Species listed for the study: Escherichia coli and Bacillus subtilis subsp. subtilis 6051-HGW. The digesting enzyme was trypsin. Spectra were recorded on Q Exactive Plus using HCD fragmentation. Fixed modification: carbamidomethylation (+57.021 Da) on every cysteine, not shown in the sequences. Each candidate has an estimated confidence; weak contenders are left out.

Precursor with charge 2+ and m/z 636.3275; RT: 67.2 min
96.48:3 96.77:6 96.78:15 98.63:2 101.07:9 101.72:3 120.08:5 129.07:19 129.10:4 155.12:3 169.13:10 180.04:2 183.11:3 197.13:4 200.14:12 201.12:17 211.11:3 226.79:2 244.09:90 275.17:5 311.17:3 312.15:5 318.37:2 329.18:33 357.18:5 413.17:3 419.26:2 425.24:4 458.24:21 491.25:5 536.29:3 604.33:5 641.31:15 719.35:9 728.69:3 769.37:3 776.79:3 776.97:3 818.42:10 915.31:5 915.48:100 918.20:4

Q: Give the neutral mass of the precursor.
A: By the relation M = (m/z − 1.00728) × 2, M is 1270.640 Da.

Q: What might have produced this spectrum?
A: GADIPVDITDQK 99%

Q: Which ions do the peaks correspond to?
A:
mz,ion
101.07,a2
129.07,b2
129.10,y1-H2O
169.13,int. PV-CO
197.13,int. PV
244.09,b3
275.17,y2
312.15,int. PVD
329.18,a4
357.18,b4
425.24,int. DIPV
458.24,y8^2
491.25,y4
604.33,y5
641.31,int. PVDITD
719.35,y6
818.42,y7
915.48,y8

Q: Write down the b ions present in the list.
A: b2, b3 and b4.

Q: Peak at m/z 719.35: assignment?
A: m/z 719.35, ion y6, the last 6 residues (DITDQK), charge 1+.

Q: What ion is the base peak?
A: m/z 915.48 is labelled y8, which refers to the last 8 residues (PVDITDQK), charge 1+.